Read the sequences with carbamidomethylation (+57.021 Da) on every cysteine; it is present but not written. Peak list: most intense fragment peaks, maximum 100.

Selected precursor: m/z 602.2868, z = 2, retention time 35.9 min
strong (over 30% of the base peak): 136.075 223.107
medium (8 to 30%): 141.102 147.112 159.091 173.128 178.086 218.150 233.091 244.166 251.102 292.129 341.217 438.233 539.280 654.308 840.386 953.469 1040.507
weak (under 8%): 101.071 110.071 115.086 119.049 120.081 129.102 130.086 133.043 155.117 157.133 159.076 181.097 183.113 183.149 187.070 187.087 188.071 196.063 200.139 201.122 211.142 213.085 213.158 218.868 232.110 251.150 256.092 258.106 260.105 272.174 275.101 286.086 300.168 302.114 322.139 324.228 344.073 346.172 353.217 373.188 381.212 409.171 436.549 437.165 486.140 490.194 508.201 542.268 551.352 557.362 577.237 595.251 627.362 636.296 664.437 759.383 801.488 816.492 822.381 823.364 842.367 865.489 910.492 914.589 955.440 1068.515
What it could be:
1. YSLWDTGYAK (0.99)
Molecular formula: C57H78N12O17
Matched intensity: 69%
Protein: Dolichyl-diphosphooligosaccharide--protein glycosyltransferase subunit STT3B (STT3B, Q8TCJ2)
Position in protein: 385-394
Taxon: Homo sapiens
Order not shown by the fragments: none
Peak identities:
- imm(Y), 136.075
- a2, 223.107
- y6, 654.308
- y7, 840.386
- y5, 539.280
- b2, 251.102
- b2-H2O, 233.091
- imm(W), 159.091
- y8, 953.469
- y2, 218.150
- y1, 147.112
- internal GYA, 292.129
- y9, 1040.507
- y4, 438.233
- y2-H2O, 200.139
- b3-H2O, 346.172
- y1-H2O, 129.102
- internal TG, 159.076
- internal LW-CO, 272.174
- y3, 381.212
- internal TGY, 322.139
- y1-NH3, 130.086
- y2-NH3, 201.122
- internal LW, 300.168
- internal WD, 302.114
- internal DTGY, 437.165
- y6-H2O, 636.296
- b7, 823.364
- y7-H2O, 822.381

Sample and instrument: Organism(s): Homo sapiens. Recorded for this sample: run type: fraction series; strain: HCCLM3; material: cells; health: hepatocellular carcinoma; method: Q Exactive, data-dependent LC-MS/MS. Peptides were fragmented with HCD.